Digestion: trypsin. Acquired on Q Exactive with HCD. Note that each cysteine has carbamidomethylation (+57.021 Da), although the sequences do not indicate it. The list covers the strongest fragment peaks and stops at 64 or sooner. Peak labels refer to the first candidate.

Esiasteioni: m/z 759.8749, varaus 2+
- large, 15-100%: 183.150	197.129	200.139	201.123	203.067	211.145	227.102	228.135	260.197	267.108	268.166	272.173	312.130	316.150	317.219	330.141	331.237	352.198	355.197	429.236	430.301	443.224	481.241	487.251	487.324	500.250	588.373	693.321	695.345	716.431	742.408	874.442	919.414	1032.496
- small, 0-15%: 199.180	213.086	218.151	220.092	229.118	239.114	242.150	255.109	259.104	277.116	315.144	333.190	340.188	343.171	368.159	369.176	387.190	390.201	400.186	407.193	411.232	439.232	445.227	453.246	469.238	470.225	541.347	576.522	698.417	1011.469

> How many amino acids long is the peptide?
Peptide length = 14 residues.

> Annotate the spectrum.
220.092 (y2 +SN); 277.116 (y3 +G); 390.201 (y4 +L); 487.251 (y5 +P); 352.198 (b3 +ITH); 481.241 (b4 +E); 693.321 (b6 +PD); 919.414 (b8 +PE); 1032.496 (b9 +I); 203.067 (y2-NH3); 259.104 (y3-H2O); 469.238 (y5-H2O); 470.225 (y5-NH3); 197.129 (b2-H2O); 453.246 (a4); 268.166 (internal-PLG); 340.188 (internal-PEI); 355.197 (internal-PLGS); 368.159 (internal-THE)

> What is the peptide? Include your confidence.
ITHEPDPEIPLGSN - 99%

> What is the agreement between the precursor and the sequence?
The calculated value is m/z 759.8754, and the resulting error is -0.6 ppm.

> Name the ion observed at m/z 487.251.
The ion observed at m/z 487.251 is y5. It represents the last 5 residues (PLGSN), charge 1+.

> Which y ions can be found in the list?
y2, y3, y4 and y5.

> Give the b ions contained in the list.
b3, b4, b6, b8 and b9.